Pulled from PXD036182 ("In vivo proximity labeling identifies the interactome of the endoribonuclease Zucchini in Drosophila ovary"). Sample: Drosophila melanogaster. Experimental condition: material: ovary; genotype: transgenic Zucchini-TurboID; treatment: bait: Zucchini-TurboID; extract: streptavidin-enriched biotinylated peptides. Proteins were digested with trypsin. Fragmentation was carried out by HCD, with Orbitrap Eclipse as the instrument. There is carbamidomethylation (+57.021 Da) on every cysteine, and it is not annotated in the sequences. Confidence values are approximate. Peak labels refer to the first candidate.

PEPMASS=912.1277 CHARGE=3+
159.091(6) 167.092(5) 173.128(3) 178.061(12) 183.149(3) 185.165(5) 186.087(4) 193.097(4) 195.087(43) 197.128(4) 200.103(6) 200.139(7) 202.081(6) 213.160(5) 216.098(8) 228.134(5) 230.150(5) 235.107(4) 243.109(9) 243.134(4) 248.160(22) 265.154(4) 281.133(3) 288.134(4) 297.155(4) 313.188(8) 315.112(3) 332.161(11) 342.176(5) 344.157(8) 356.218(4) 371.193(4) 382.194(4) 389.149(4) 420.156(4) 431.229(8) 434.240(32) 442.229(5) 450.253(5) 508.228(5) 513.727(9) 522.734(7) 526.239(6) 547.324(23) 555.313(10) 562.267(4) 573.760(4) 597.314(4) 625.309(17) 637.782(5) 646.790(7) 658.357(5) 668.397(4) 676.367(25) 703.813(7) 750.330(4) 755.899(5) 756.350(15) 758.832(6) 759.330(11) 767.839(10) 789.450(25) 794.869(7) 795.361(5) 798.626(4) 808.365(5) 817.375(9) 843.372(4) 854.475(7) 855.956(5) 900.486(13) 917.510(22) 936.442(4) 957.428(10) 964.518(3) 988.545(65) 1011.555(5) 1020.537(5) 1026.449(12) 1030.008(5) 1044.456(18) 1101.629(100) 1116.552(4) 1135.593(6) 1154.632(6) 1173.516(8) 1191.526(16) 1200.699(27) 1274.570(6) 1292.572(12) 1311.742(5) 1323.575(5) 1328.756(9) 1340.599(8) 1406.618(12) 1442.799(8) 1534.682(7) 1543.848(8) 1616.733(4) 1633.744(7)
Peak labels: 1101.63 (y9), 988.55 (y8), 195.09 (b2), 434.24 (y3), 1200.70 (y10), 789.45 (y6), 676.37 (y5), 547.32 (y4), 917.51 (y7), 248.16 (y2), 1044.46 (b10), 625.31 (b6), 1191.53 (b11), 756.35 (b7), 900.49 (y7-17), 1292.57 (b12), 1406.62 (b13), 1026.45 (b10-18), 332.16 (PSF internal), 759.33 (b14-17^2), 957.43 (b9), 767.84 (b14^2), 243.11 (NQ internal), 1328.76 (y11), 817.38 (b15^2), 513.73 (b10-18^2), 1543.85 (y13), 431.23 (PSFV internal), 1173.52 (b11-18), 1442.80 (y12), 313.19 (LAQ internal), 344.16 (TNQ internal), 216.10 (TN internal), 1534.68 (b14), 1633.74 (b15), 200.14 (QV-28 internal), 646.79 (b12^2), 703.81 (b13^2), 522.73 (b10^2), 159.09 (imm(W)), 1274.57 (b12-18), 202.08 (SN internal), 758.83 (b14-18^2), 200.10 (AQ internal), 526.24 (b5), 230.15 (y2-18), 450.25 (y7-18^2), 185.17 (VL-28 internal), 1311.74 (y11-17), 508.23 (b5-18), 637.78 (b12-18^2), 167.09 (a2), 442.23 (AQIE internal), 808.37 (b15-18^2), 228.13 (QV internal), 213.16 (VL internal), 342.18 (NQV internal), 1030.01 (b19^2), 658.36 (y5-18), 420.16 (MSNS internal), 243.13 (IE internal), 597.31 (a6), 562.27 (PSFVM internal), 356.22 (IEL internal), 235.11 (SF internal), 371.19 (QIE internal), 288.13 (WT internal)
ID: GHPSFVMSNSFTNQVLAQIELWTK (prob. 99%)
Modified residues: none
Chemical formula: C124H188N32O36S
Theoretical neutral mass: 2733.3585 Da
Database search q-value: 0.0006
From protein: Adenosylhomocysteinase (Ahcy, Q27580)
Location: 352-375
Species: Drosophila melanogaster
Precursor neutral mass: 2733.361 Da
Residues whose order the peaks leave open: G1-H2, P3-F5, S8-N9, T23-K24